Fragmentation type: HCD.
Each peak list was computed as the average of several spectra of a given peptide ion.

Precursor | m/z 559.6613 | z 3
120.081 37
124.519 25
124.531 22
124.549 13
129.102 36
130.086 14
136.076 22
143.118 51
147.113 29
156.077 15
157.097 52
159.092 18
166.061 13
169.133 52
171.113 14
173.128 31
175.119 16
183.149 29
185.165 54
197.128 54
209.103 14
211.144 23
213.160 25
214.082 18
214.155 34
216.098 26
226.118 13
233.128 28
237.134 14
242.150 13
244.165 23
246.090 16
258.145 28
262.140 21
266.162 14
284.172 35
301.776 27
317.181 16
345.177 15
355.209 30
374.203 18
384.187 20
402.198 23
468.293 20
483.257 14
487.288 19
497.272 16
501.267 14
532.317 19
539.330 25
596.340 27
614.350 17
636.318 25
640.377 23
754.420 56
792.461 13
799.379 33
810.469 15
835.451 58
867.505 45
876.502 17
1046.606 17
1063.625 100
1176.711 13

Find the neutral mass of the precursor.
1675.962 Da [(m/z − 1.00728) × 3].

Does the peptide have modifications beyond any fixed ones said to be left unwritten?
No, none.

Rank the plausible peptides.
1) VGSSGILPVINTAIAHK [99%]

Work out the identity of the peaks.
a2	129.102
y1-NH3	130.086
y1	147.113
b2	157.097
b3-H2O	226.118
int. SGI	258.145
y2-H2O	266.162
y2	284.172
int. SSGI	345.177
y3	355.209
y4	468.293
b6-H2O	483.257
b6	501.267
y10^2	532.317
y5	539.330
b7-H2O	596.340
b7	614.350
y6	640.377
y7	754.420
b9-H2O	792.461
b9	810.469
y8	867.505
y10-NH3	1046.606
y10	1063.625
y11	1176.711

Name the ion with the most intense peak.
Assignment for m/z 1063.625: y10, i.e. the last 10 residues (PVINTAIAHK), charge 1+.

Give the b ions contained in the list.
b2, b6, b7 and b9.